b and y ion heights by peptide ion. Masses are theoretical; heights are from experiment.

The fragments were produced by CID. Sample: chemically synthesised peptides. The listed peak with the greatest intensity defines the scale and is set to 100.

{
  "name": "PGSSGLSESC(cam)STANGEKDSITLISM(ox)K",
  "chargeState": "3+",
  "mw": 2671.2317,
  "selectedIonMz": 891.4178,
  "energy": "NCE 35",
  "mz_values": [329.15, 381.18, 494.26, 499.25, 576.32, 586.28, 607.35, 669.35, 708.40, 715.33, 726.37, 761.89, 802.36, 812.42, 821.48, 825.36, 855.93, 882.87, 908.51, 926.39, 935.95, 962.39, 979.46, 982.93, 1023.54, 1033.45, 1043.99, 1049.42, 1087.50, 1089.99, 1144.04, 1146.54, 1150.47, 1151.63, 1172.55, 1216.07, 1221.51, 1259.59, 1280.68, 1288.10, 1335.55, 1337.70, 1521.61, 1522.78],
  "intensity_values": [8, 16, 8, 16, 12, 8, 8, 8, 20, 12, 16, 12, 16, 8, 4, 16, 48, 100, 16, 8, 20, 8, 48, 8, 20, 4, 32, 8, 84, 4, 20, 12, 8, 12, 40, 28, 12, 20, 8, 16, 4, 4, 8, 4],
  "assignment": ["b4", "y3", "y4", "b6", "y10++", "b7", "y5", "y12++", "y6", "b8", "y13++", "y14++", "b9", "y15++", "y7", "b17++", "y16++", "b18++", "y8", "b19++", "y17++", "b10", "y18++", "b20++", "y9", "b21++", "y19++", "b11", "y20++", "b22++", "y21++", "b23++", "b12", "y10", "y22++", "y23++", "b13", "y24++", "y11", "y25++", "b14", "y12", "b16", "y14"]
}

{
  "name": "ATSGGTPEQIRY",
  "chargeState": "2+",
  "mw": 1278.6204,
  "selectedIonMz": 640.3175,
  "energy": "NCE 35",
  "mz_values": [338.18, 374.17, 403.21, 451.27, 453.74, 475.21, 549.78, 554.28, 579.32, 604.80, 701.31, 708.37, 805.42, 829.37, 906.47, 942.45, 963.49, 1020.51, 1107.54],
  "intensity_values": [28, 3, 3, 9, 4, 16, 21, 34, 8, 5, 1, 1, 100, 3, 9, 11, 7, 7, 5],
  "assignment": ["y2", "b5", "y6++", "y3", "y7++", "b6", "b11++", "y10++", "y4", "y11++", "b8", "y5", "y6", "b9", "y7", "b10", "y8", "y9", "y10"]
}

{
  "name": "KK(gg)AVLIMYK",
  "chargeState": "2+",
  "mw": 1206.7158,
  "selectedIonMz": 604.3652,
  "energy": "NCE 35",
  "mz_values": [271.18, 310.18, 327.72, 371.24, 384.26, 441.22, 442.28, 449.78, 531.31, 540.32, 541.35, 554.30, 654.43, 667.38, 766.45, 767.51, 837.49, 898.55, 1061.62, 1079.63],
  "intensity_values": [1, 56, 3, 29, 6, 50, 9, 17, 10, 60, 17, 23, 24, 17, 18, 77, 64, 100, 52, 68],
  "assignment": ["b4++", "y2", "b5++", "b2", "b6++", "y3", "b3", "b7++", "b8++", "y8++", "b4", "y4", "b5", "y5", "y6", "b6", "y7", "b7", "b8", "y8"]
}

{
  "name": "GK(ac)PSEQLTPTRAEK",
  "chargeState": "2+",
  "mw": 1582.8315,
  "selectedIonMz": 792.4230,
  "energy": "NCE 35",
  "mz_values": [228.13, 325.19, 347.19, 442.23, 490.76, 522.30, 541.26, 586.82, 604.34, 619.33, 630.33, 654.85, 669.32, 678.86, 701.39, 719.37, 763.91, 782.40, 802.44, 883.45, 915.53, 1043.58, 1081.55, 1172.63, 1237.65, 1259.66, 1308.69, 1356.71, 1437.73],
  "intensity_values": [2, 3, 2, 5, 2, 2, 1, 2, 5, 1, 4, 2, 15, 100, 33, 3, 2, 24, 14, 7, 10, 8, 3, 2, 2, 3, 3, 27, 7],
  "assignment": ["b2", "b3", "y3", "b8++", "b9++", "y9++", "b5", "y10++", "y5", "b11++", "y11++", "b12++", "b6", "y12++", "y6", "b13++", "y13++", "b7", "y7", "b8", "y8", "y9", "b10", "y10", "b11", "y11", "b12", "y12", "b13"]
}

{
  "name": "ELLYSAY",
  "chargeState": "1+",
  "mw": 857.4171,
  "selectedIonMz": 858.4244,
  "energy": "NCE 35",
  "mz_values": [243.13, 253.12, 340.15, 356.22, 503.21, 519.28, 606.31, 616.30, 677.35, 729.38],
  "intensity_values": [1, 1, 2, 9, 18, 18, 14, 12, 100, 2],
  "assignment": ["b2", "y2", "y3", "b3", "y4", "b4", "b5", "y5", "b6", "y6"]
}

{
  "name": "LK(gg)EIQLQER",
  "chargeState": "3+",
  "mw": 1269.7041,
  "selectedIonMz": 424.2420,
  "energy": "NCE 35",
  "mz_values": [175.12, 216.61, 243.14, 273.16, 299.68, 304.16, 337.19, 356.23, 363.71, 393.73, 432.22, 458.25, 484.28, 485.27, 545.30, 548.80, 579.32, 598.36, 673.36, 726.41, 839.50],
  "intensity_values": [5, 4, 3, 20, 8, 23, 8, 5, 100, 6, 56, 4, 17, 8, 97, 3, 7, 19, 5, 23, 3],
  "assignment": ["y1", "y3++", "b3++", "y4++", "b4++", "y2", "y5++", "b2", "b5++", "y6++", "y3", "y7++", "b7++", "b3", "y4", "b8++", "y8++", "b4", "y5", "b5", "b6"]
}